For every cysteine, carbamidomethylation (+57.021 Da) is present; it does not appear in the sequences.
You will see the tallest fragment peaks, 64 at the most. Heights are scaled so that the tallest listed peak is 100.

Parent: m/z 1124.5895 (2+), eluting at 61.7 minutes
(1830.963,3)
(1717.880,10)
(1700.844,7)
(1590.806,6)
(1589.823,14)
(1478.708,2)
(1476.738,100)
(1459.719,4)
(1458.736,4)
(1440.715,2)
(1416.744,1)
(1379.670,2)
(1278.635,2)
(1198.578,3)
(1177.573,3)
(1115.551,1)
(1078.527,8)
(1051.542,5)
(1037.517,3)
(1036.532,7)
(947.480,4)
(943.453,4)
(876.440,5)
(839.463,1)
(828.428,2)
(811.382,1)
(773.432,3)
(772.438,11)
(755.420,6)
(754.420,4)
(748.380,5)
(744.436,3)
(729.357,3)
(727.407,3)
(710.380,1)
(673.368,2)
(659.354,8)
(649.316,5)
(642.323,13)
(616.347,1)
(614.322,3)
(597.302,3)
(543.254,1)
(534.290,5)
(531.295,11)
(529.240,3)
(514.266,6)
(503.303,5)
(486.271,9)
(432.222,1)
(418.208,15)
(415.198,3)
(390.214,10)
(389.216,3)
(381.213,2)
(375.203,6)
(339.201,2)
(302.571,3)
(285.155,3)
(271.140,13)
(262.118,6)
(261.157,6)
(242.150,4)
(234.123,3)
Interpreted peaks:
234.123	internal NF-28
242.150	internal IQ
261.157	y3
262.118	internal NF
271.140	b3
339.201	internal QIP
375.203	internal NFI
389.216	internal FIQ
390.214	a4
418.208	b4
514.266	b5-17
531.295	b5
534.290	y6
642.323	b6-17
649.316	y7
659.354	b6
744.436	a7
748.380	y8
754.420	b7-18
772.438	b7
876.440	y9
947.480	y10
1078.527	y11
1278.635	y13
1379.670	y14
1458.736	y15-18
1459.719	y15-17
1476.738	y15
1589.823	y16
1700.844	y17-17
1717.880	y17
1830.963	y18
First choice: GVNFIQIPTTVMAQVDSSVGGK - almost certain
PTMs: none
Calculated monoisotopic mass: 2247.1569 Da
Bond coverage: 14 of 21
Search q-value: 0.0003
Precursor neutral mass: 2247.164 Da
Order taken from the database: G1-N3, T10-V11, S17-V19, G20-K22

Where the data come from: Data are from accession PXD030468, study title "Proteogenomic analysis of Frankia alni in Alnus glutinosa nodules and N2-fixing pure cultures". Peptides were produced with trypsin as the protease. Instrument: Q Exactive HF.